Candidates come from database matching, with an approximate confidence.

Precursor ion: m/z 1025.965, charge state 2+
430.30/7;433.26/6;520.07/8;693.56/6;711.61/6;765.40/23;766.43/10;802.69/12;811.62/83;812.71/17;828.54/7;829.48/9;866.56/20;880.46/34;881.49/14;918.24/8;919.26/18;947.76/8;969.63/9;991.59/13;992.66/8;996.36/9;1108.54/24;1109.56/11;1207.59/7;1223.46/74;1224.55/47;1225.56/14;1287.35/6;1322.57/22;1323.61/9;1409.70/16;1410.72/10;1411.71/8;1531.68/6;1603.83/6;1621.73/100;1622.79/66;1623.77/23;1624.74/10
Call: ITSQPDSVDVEDC[+71.0371]ASSAQK (prob. 0.75); or anything else (prob. 0.25)
Precursor neutral mass: 2049.915 Da
Ions assigned: 1621.73 = y15 | 811.62 = y15(2+) | 1223.46 = y11 | 1622.79 = y15 M+1 | 1224.55 = y11 M+1 | 880.46 = y8 | 1108.54 = y10 | 765.40 = y7 | 1322.57 = y12 | 866.56 = y16-18(2+) | 919.26 = y17(2+) | 1409.70 = y13 | 881.49 = y8 M+1 | 1109.56 = y10 M+1 | 766.43 = y7 M+1 | 1410.72 = y13 M+1 | 1323.61 = y12 M+1 | 969.63 = y18(2+) | 430.30 = b4 | 828.54 = b8 | 1603.83 = y15-18 | 1531.68 = b14 | 433.26 = y4

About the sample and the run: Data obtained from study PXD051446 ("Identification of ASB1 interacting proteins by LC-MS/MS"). The sample analysed here came from Mus musculus. The sample: material: testis; treatment: anti-ASB1 immunoprecipitation; extract: immunoprecipitate, in-gel tryptic digest. Protease for the digest: trypsin. MS instrument: LTQ Orbitrap Velos. MS2 resolution: low (0.5 m/z tolerance).